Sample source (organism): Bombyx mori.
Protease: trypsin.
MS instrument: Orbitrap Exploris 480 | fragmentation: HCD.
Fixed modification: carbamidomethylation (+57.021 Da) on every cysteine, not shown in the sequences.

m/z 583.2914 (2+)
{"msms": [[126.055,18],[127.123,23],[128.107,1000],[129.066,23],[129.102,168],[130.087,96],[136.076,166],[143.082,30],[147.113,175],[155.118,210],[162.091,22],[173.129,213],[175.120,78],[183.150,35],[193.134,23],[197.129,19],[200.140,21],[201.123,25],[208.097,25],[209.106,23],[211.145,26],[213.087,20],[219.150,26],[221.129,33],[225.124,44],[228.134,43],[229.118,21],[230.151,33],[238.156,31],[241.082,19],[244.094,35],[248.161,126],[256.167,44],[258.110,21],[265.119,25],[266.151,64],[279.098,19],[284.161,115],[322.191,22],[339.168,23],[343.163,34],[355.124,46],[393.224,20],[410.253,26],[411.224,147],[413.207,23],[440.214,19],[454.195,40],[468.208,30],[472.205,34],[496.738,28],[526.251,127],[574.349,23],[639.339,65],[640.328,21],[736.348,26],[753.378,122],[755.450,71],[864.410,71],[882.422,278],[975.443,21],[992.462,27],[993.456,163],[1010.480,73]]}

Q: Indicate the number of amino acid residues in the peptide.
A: Its length is 9 residues.

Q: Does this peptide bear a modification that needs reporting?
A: Yes, modified as follows: acetylation on the N-terminus.

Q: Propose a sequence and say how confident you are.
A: [+42.0106]-LQENLDYTK
How sure: probable

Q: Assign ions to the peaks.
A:
a1: 128.11
y7: 882.42
y1: 147.11
y1-H2O: 129.10
imm Y: 136.08
y8-NH3: 993.46
y3: 411.22
y4: 526.25
y2: 248.16
y6: 753.38
b2: 284.16
y1-NH3: 130.09
y8: 1010.48
y7-H2O: 864.41
y5: 639.34
b2-H2O: 266.15
a2: 256.17
internal NL: 228.13
internal EN: 244.09
internal NLD: 343.16
internal ENLD: 472.21
y2-H2O: 230.15
y8-H2O^2: 496.74
y8-H2O: 992.46
y6-NH3: 736.35
internal YT: 265.12
internal LD-CO: 201.12
b3: 413.21
internal LD: 229.12
internal QE: 258.11
internal NL-CO: 200.14
b5: 640.33
internal DY: 279.10